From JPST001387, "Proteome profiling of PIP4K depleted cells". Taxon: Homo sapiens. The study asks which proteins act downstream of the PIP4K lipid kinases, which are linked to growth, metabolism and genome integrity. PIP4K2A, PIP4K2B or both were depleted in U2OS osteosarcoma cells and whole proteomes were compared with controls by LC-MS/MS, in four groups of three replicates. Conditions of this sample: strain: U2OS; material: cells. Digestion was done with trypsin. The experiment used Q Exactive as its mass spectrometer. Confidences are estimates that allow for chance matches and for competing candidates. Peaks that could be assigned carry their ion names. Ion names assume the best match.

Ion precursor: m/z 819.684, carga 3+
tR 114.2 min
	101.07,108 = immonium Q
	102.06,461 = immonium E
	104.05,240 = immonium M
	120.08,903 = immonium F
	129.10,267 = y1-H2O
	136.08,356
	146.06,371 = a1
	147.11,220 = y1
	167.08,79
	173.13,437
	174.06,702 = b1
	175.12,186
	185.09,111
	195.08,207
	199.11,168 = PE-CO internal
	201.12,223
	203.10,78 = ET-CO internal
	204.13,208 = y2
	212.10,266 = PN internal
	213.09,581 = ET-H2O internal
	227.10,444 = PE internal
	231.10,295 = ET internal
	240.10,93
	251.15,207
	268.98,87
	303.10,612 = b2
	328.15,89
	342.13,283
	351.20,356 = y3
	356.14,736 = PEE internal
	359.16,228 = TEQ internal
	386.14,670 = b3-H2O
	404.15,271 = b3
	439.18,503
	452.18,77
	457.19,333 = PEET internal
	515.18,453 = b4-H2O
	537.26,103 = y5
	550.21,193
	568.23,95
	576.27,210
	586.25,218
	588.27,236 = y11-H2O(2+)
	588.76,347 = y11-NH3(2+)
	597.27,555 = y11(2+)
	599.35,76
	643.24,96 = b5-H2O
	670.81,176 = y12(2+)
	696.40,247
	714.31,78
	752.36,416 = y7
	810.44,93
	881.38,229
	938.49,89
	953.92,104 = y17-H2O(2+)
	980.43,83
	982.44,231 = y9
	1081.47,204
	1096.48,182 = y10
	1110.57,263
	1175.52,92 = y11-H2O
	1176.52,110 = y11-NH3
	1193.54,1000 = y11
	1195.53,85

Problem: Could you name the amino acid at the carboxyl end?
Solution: Lysine (K).

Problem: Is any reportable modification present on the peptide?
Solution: Reportable modification: yes; acetylation on the N-terminus.

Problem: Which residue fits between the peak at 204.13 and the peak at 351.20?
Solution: The observed gap, 147.07, agrees with the residue mass of phenylalanine (F), 147.07.

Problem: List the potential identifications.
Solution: [Acetyl]-METEQPEETFPNTETNGEFGK (99%)

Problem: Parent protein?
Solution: Heterogeneous nuclear ribonucleoprotein K (HNRNPK, P61978), residues 1 to 21.

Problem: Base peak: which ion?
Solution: m/z 1193.54 represents y11, namely the last 11 residues (PNTETNGEFGK), charge 1+.

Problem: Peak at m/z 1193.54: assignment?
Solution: m/z 1193.54 is due to y11, that is, the last 11 residues (PNTETNGEFGK), charge 1+.

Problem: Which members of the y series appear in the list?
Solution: y1, y2, y3, y5, y7, y9, y10, y11 and y12.